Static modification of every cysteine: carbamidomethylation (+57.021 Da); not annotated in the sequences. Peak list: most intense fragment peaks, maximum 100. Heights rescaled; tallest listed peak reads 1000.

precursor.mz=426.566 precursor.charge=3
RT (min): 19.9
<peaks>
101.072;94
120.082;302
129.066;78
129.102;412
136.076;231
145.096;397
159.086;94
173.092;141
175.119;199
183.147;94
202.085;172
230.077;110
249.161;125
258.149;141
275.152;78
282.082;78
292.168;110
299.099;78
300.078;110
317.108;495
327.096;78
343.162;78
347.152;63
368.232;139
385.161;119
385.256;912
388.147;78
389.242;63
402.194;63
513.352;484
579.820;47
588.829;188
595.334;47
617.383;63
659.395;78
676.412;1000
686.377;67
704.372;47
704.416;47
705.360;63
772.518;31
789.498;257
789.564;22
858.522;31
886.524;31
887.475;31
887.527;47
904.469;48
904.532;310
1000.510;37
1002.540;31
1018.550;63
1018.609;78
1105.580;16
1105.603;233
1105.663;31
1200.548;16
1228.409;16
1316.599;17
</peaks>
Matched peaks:
y(5): 676.412
y(3): 385.256
internal SND: 317.108
y(4): 513.352
a(2): 145.096
y(7): 904.532
y(6): 789.498
y(9): 1105.603
imm. Y: 136.076
y(1): 175.119
y(10)^2+: 588.829
internal SN: 202.085
b(2): 173.092
y(3)-NH3: 368.232
internal YK: 292.168
internal ND: 230.077
internal SND-H2O: 299.099
internal NDL: 343.162
internal ASND: 388.147
y(5)-NH3: 659.395
y(10)-H2O^2+: 579.820
y(7)-H2O: 886.524
Match: TASNDLYKPLR
ID confidence: 99%
PTMs: none
Matched intensity: 67%
Backbone bonds with an ion: 8 of 10
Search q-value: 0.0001
Neutral mass: 1276.676 Da
Residues whose order the peaks leave open: S3-N4, P9-L10

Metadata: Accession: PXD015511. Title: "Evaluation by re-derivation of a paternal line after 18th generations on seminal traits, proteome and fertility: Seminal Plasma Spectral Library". The sample analysed here came from Oryctolagus cuniculus. The sample: strain: paternal line R; material: seminal plasma; extract: 1D SDS-PAGE gel slices, in-gel trypsin digest. Proteins were cut into peptides with trypsin. For these measurements the instrument was TripleTOF 5600.